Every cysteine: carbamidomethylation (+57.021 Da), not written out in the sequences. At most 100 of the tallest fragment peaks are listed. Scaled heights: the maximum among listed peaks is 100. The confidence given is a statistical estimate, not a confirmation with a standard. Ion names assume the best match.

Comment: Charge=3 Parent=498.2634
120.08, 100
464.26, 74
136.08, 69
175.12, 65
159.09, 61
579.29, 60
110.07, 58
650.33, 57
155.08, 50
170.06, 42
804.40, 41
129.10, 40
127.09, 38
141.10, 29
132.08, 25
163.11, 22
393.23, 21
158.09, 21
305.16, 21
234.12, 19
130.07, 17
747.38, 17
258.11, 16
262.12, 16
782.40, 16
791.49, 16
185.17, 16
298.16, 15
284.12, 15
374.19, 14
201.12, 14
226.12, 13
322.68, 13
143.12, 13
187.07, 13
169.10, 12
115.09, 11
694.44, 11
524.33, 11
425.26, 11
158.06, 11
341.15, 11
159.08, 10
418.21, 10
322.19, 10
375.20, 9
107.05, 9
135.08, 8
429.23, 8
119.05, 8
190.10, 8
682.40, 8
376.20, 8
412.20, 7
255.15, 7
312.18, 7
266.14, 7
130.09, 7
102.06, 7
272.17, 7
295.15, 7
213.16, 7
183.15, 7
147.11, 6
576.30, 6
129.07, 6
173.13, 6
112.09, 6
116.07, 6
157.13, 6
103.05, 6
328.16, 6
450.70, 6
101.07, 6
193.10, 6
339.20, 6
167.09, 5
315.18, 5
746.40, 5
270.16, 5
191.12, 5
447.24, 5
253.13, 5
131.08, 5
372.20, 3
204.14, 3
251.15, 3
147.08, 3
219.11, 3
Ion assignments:
immonium R-NH3: 112.09
immonium F: 120.08
internal-GP-CO: 127.09
internal-PA-CO: 141.10
internal-GP: 155.08
b2++: 158.09
internal-AD-CO: 159.08
immonium W: 159.09
internal-PA: 169.10
y1: 175.12
internal-AD: 187.07
internal-AF-CO: 191.12
internal-AF: 219.11
internal-GPA: 226.12
internal-NF-CO: 234.12
internal-ADA: 258.11
internal-NF: 262.12
internal-PAD: 284.12
b2-NH3: 298.16
y2-NH3: 305.16
b2: 315.18
y2: 322.19
internal-IGPA: 339.20
internal-GPAD: 341.15
y7++: 374.19
internal-NFI: 375.20
y3-NH3: 376.20
y3: 393.23
b3-NH3: 412.20
b3: 429.23
y4-NH3: 447.24
y4: 464.26
b4: 576.30
y5: 579.29
y6: 650.33
b6: 746.40
y7: 747.38
y8: 804.40
Top candidate: WKNFIGPADAAFR (near certain)
Modified residues: none; Calculated mass: 1491.7623 Da; Precursor error: +4.1 ppm; Bonds covered: 11 of 12

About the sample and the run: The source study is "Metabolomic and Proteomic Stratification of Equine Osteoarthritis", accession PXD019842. This one is from Equus caballus. Sample conditions: material: synovial fluid; extract: native (no depletion). Cleaved with trypsin. The experiment used Q Exactive as its mass spectrometer.